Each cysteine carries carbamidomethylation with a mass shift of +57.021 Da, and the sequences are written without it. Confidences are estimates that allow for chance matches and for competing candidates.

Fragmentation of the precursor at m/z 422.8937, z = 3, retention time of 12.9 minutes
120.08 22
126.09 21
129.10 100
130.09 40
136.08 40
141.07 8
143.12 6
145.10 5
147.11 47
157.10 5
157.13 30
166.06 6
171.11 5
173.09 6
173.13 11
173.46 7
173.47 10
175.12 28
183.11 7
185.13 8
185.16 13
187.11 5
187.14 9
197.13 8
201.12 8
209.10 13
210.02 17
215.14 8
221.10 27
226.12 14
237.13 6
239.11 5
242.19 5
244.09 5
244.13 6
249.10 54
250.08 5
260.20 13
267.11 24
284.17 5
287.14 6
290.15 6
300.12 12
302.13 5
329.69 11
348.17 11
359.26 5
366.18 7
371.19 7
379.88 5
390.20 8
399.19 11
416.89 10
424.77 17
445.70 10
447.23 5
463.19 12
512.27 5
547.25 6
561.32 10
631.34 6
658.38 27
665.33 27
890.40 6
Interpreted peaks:
147.11	y1 +K
260.20	y2 +L
359.26	y3 +V
561.32	y5 +SD
658.38	y6 +P
329.69	y6(2+)
379.88	y10(3+)
267.11	b2 +EH
366.18	b3 +V
129.10	y1-H2O
130.09	y1-NH3
242.19	y2-H2O
249.10	b2-H2O
348.17	b3-H2O
463.19	b4-H2O
890.40	b8-H2O
445.70	b8-H2O(2+)
239.11	a2
416.89	precursor-H2O(3+)
300.12	internal PSD
302.13	internal SDV
399.19	internal PSDV
512.27	internal PSDVL
Ranked matches: {"EHVDKPSDVLK": "confident"}
Modified residues: none
Theoretical neutral mass: 1265.6616 Da
Precursor mass error: -1.8 ppm
Matched intensity: 48%
Bonds covered: 8 of 10
Precursor neutral mass: 1265.659 Da
Order not shown by the fragments: D4-K5, S7-D8

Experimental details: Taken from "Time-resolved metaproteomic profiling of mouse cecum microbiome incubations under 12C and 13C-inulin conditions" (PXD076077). Mouse cecal microbial communities were incubated anaerobically in diluted medium with inulin, either unlabeled or uniformly 13C-labeled, to trace substrate assimilation into proteins by proteomic stable isotope probing. Samples were taken over a 24-hour time course (0–24 h) with biological replicates and analysed by label-free metaproteomics. Cecal microbial cells incubated anaerobically at 37 °C in 10-fold diluted Gifu medium with 4 g/l inulin or U-13C-inulin; proteins trypsin-digested; label-free DDA LC-MS/MS on Orbitrap Fusion. Proteins were cut into peptides with trypsin. Instrument: Orbitrap Fusion; fragmentation: HCD.